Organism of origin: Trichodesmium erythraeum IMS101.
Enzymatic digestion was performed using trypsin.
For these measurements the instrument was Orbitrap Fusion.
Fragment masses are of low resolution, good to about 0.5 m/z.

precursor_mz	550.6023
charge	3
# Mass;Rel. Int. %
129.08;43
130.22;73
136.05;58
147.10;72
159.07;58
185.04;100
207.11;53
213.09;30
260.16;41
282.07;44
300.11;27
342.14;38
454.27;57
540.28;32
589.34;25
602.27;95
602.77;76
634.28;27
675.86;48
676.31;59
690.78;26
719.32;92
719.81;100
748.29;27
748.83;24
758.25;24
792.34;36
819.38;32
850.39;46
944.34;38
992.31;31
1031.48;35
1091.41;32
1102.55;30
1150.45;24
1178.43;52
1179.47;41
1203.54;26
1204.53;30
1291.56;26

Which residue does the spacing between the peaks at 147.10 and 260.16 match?
The gap comes to 113.06. The residue that fits is leucine or isoleucine (L/I), residue mass 113.08.

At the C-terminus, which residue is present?
Lysine, written K.

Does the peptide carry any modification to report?
Nope.

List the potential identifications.
DPSFTANDREAWLK
How sure: almost certain, 99%

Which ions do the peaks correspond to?
y1-H2O at 129.08; y1 at 147.10; immonium W at 159.07; a2 at 185.04; b2 at 213.09; y2 at 260.16; b3-H2O at 282.07; b3 at 300.11; y10++ at 602.27; y11++ at 676.31; y12++ at 719.81; y8 at 1031.48; y9 at 1102.55; y10 at 1203.54; b11 at 1204.53

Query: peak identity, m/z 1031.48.
That's y8 at m/z 1031.48, in other words the last 8 residues (NDREAWLK), charge 1+.